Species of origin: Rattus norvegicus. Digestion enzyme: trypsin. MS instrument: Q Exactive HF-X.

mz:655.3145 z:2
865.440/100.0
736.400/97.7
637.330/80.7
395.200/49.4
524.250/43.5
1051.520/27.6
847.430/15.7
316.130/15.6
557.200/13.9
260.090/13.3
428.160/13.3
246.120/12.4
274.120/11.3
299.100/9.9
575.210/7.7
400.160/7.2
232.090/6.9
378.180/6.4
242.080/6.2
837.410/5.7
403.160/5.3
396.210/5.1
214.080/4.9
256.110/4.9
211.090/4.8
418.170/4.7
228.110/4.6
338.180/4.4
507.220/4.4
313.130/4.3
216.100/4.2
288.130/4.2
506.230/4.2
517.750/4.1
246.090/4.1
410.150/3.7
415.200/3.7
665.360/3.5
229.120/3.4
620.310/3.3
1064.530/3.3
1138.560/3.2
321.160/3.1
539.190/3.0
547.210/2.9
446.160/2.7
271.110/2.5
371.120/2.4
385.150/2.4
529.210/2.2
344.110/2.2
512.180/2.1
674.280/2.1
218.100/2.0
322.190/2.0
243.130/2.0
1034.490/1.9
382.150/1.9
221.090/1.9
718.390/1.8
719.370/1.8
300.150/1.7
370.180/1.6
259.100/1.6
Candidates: unidentified
Observed mass: 1308.614 Da